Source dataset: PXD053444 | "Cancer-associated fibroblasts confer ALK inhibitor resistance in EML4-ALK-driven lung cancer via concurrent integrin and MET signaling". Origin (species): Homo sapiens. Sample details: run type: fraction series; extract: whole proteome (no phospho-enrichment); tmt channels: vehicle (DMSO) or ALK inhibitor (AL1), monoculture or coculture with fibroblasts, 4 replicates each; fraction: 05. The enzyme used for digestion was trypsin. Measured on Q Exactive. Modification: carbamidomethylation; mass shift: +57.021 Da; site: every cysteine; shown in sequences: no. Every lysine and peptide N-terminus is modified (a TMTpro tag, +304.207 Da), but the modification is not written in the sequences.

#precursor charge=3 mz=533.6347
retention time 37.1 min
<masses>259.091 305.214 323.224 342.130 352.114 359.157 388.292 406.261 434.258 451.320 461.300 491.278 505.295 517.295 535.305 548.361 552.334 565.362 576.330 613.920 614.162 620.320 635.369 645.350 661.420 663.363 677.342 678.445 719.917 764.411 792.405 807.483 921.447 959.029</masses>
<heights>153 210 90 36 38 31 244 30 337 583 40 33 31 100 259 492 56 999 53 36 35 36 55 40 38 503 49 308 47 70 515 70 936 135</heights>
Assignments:
451.320	y1+
565.362	y2+
678.445	y3+
807.483	y4+
434.258	b1+
535.305	b2+
663.363	b3+
792.405	b4+
921.447	b5+
661.420	y3-NH3+
517.295	b2-H2O+
645.350	b3-H2O+
406.261	a1+
635.369	a3+
764.411	a4+
259.091	int. EE
359.157	int. TQE
305.214	whole tag
Proposed peptides:
#1 ETQEELNK: almost certain, 99%
Modifications: only the fixed ones
Elemental formula: C56[13C]14H117N13[15N]4O24
Monoisotopic mass: 1597.8808 Da
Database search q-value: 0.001
Order taken from the database: none